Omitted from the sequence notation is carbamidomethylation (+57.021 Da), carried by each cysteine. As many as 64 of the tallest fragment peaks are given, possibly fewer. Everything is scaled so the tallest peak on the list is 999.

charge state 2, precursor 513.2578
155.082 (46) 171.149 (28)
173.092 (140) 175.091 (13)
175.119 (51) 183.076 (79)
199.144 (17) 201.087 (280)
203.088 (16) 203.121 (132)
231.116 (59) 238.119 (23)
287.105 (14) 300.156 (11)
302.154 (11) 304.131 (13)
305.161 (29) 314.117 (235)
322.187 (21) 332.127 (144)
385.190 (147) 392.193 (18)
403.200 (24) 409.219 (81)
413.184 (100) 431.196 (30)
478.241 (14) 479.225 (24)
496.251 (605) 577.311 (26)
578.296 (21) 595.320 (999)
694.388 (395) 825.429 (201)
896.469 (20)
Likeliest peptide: EAMVVSSFR
Certainty: 0.99
Next best: nothing close
Precursor mass error: -0.1 ppm
Bonds covered: 8 of 8
Measured neutral mass: 1024.501 Da
Order taken from the database: none
Matched peaks: int(VV-CO) at 171.149, a2 at 173.092, y1 at 175.119, b2-H2O at 183.076, int(VV) at 199.144, b2 at 201.087, int(MV-CO) at 203.121, int(MV) at 231.116, int(AMV) at 302.154, a3 at 304.131, y2-NH3 at 305.161, b3-H2O at 314.117, y2 at 322.187, b3 at 332.127, y3-NH3 at 392.193, a4 at 403.200, y3 at 409.219, b4-H2O at 413.184, b4 at 431.196, y4-H2O at 478.241, y4-NH3 at 479.225, y4 at 496.251, y5-H2O at 577.311, y5-NH3 at 578.296, y5 at 595.320, y6 at 694.388, y7 at 825.429, y8 at 896.469

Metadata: Experimental condition: run type: standard. Peptides were fragmented with HCD. Sample: chemically synthesised peptides.